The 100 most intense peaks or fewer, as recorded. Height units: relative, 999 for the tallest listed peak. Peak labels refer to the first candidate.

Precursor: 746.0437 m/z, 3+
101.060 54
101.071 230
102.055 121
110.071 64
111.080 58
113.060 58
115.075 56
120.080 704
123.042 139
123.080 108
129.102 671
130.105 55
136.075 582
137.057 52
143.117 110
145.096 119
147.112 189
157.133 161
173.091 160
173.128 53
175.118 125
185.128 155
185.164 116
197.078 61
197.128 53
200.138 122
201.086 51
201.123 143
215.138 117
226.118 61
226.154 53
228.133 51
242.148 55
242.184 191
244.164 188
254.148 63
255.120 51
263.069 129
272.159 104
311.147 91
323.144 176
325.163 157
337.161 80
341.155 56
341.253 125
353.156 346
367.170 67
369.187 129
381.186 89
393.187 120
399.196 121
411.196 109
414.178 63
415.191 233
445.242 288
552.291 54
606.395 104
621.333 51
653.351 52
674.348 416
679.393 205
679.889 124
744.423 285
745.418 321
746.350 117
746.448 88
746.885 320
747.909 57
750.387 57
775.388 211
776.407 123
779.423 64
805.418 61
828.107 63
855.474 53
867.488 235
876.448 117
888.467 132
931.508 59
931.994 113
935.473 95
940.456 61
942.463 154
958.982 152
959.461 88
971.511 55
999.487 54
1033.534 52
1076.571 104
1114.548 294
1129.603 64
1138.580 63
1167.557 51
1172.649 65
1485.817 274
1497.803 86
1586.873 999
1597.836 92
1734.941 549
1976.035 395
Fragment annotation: 120.080 imm(F), 129.102 y1-H2O, 130.105 y1-H2O M+1, 136.075 imm(Y), 145.096 a2, 147.112 y1, 173.091 b2, 254.148 int(AIS-H2O), 272.159 int(AIS), 445.242 y3-NH3, 674.348 y5, 775.388 y6, 888.467 y7, 935.473 b9, 958.982 y16++, 1033.534 y8-H2O, 1138.580 y9, 1167.557 b11-H2O
Peptide call: ATFDAISKTYSYLTPDLW[+15.9949]K
Confidence: very low
Neutral mass: 2235.109 Da

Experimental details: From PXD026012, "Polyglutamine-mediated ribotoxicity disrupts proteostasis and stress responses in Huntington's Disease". Species listed for the study: Homo sapiens and Mus musculus. Enzymatic digestion was performed using trypsin. Note that fragments of known charge are reported as if singly charged.